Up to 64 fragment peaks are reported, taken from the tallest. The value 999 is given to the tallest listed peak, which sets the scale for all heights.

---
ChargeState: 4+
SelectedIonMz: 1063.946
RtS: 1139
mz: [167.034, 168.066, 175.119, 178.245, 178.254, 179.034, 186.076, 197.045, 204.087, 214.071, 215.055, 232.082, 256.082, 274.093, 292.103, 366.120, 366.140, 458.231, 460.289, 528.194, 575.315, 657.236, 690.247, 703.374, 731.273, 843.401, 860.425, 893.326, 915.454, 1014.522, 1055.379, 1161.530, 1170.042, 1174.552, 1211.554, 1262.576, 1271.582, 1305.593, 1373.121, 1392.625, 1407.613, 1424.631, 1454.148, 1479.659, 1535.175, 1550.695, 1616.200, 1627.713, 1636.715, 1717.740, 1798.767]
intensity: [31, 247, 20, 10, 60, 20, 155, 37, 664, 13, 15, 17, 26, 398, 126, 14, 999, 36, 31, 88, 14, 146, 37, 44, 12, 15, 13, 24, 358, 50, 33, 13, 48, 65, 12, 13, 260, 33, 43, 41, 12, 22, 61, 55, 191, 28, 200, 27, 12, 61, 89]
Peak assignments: HexHexNAc at 366.140, HexNAc at 204.087, NeuAc-H2O at 274.093, y8 at 915.454, Y1++ at 1271.582, HexNAc-2H2O at 168.066, Y5++ at 1616.200, Y4++ at 1535.175, HexNAc-H2O at 186.076, HexHexNAcNeuAc at 657.236, NeuAc at 292.103, Hex2HexNAc at 528.194, y10 at 1174.552, Y3++ at 1454.148, y13 at 1479.659, y9 at 1014.522, Y0++ at 1170.042, y6 at 703.374, Y2++ at 1373.121, y12 at 1392.625, y8++ at 458.231, y11 at 1305.593, y4 at 460.289, y14 at 1550.695, b13 at 1424.631, y1 at 175.119, b8-NH3 at 843.401, y5 at 575.315, b8 at 860.425, b13-NH3 at 1407.613, b15 at 1636.715
Best candidate: GLTFQQN(HexNAc4Hex5NeuAc1)ASSMC(cam)VPDQDTAIR
How sure: 90%
Mods: an N-glycan of composition HexNAc4Hex5NeuAc1 on N7 and carbamidomethylation on C12; Elemental formula: C169H274N34O88S2; Calculated mass: 4251.7452 Da; Matched intensity: 89%; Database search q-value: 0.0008; Precursor neutral mass: 4251.755 Da

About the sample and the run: Sample origin: Homo sapiens. Digestion was done with trypsin. Acquired on Orbitrap Fusion Lumos with HCD.